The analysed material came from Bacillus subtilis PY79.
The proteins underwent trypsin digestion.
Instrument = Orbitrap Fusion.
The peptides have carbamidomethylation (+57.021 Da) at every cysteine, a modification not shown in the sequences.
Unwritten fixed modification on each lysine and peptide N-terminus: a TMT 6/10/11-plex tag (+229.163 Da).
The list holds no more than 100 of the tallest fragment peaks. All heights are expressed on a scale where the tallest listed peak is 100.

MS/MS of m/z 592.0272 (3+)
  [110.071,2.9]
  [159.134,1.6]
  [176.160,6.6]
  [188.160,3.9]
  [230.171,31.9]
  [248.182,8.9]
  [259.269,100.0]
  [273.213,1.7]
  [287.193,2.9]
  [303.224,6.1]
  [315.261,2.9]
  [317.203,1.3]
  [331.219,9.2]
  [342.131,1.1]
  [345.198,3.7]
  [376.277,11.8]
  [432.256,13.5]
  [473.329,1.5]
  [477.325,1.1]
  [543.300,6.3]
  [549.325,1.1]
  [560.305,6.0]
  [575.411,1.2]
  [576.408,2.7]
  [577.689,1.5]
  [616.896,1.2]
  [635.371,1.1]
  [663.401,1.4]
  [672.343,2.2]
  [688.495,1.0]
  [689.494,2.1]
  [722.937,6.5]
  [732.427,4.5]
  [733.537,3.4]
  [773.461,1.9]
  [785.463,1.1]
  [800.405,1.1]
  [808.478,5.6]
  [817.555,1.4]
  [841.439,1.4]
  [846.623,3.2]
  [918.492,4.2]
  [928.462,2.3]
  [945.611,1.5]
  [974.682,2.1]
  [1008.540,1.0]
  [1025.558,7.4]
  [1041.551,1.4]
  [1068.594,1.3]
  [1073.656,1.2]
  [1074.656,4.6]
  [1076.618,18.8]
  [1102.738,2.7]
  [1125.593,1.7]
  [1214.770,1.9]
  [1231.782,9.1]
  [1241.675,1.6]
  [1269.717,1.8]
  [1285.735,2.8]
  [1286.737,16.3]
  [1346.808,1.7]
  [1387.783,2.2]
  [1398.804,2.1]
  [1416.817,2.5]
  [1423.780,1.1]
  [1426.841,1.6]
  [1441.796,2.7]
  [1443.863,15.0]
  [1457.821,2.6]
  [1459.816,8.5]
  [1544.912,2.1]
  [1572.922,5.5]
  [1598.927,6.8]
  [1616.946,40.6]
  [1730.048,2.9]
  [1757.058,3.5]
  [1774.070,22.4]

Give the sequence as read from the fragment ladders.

The neutral mass is 1773.060 Da for the 3+ precursor at m/z 592.0272.

The y series is read from the C-terminus and starts from water plus a proton (19.018):
y1 376.277: +357.259 = K(+229.16)
y2 733.537: +357.260 = K(+229.16)
y3 846.623: +113.086 = L/I
y4 974.682: +128.059 = Q
y5 1102.738: +128.056 = Q
y6 1231.782: +129.044 = E
y7 1346.808: +115.026 = D
y8 1443.863: +97.055 = P
Remaining mass between the last y ion and MH+: 330.20 = T with the terminal +229.16

In the b series, reading runs from the N-terminus and begins at a proton (1.007):
b1 331.219: +330.212 = T with the terminal +229.16
b3 543.300: +212.081 = perhaps D + P (order unknown)
b4 672.343: +129.043 = E
b5 800.405: +128.062 = Q
b6 928.462: +128.057 = Q
b7 1041.551: +113.089 = L/I
b8 1398.804: +357.253 = K(+229.16)
Last b ion to whole peptide (MH+, less water): 357.25 = K(+229.16)

The matched peptide reads TPDEQQLKK and has a calculated mass of 1773.060 Da. Telling L from I takes more than these masses.

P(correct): 99%
Annotation: 230.171 [cleaved tag], 303.224 [a1], 331.219 [b1], 376.277 [y1], 543.300 [b3], 672.343 [b4], 733.537 [y2], 800.405 [b5], 846.623 [y3], 928.462 [b6], 974.682 [y4], 1041.551 [b7], 1102.738 [y5], 1231.782 [y6], 1346.808 [y7], 1398.804 [b8], 1426.841 [y8-NH3], 1443.863 [y8], 1774.070 [parent]